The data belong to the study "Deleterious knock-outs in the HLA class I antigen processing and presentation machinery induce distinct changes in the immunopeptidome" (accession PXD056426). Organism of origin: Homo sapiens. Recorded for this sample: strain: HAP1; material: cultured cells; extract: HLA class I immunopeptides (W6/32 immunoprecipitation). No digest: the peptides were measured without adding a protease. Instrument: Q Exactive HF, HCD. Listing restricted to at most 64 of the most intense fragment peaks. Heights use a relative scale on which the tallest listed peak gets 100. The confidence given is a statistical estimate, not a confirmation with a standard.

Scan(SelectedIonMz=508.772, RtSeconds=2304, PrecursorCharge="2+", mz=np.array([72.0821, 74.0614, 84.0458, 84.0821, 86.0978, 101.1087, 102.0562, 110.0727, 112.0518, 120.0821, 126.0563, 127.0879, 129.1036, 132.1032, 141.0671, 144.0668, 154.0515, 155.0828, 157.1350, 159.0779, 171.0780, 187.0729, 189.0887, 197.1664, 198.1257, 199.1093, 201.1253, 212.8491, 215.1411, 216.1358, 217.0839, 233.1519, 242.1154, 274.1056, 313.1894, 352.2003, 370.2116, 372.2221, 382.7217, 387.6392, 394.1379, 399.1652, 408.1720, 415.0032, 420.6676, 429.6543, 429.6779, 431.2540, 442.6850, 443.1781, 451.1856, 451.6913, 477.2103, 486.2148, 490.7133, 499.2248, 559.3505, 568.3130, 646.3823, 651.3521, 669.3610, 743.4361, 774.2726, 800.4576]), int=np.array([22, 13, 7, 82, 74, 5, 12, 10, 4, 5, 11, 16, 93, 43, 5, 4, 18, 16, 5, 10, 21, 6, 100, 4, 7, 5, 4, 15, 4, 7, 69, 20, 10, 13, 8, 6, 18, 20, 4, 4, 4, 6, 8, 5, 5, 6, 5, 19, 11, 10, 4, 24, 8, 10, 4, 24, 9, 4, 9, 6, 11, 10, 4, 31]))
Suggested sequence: SEGPSKPTTL [99%]
Modifications: none
Formula: C43H73N11O17
Explained intensity: 62%
Cleavages seen: 7 of 9
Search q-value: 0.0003
Observed mass: 1015.529 Da
Residues whose order the peaks leave open: S1-E2, P7-T8
Fragment annotation:
immonium T	74.0614
immonium E-H2O	84.0458
immonium K-NH3	84.0821
immonium L/I	86.0978
immonium K	101.1087
immonium E	102.0562
internal-GP-CO	127.0879
y1	132.1032
internal-GP	155.0828
internal-EG-CO	159.0779
internal-EG	187.0729
a2	189.0887
internal-SK-H2O	198.1257
internal-PT	199.1093
y2-H2O	215.1411
internal-SK	216.1358
b2	217.0839
y2	233.1519
internal-GPS	242.1154
b3	274.1056
internal-PSK	313.1894
internal-GPSK	370.2116
y7 2+	372.2221
y4	431.2540
y5	559.3505
y6	646.3823
y7	743.4361
y8	800.4576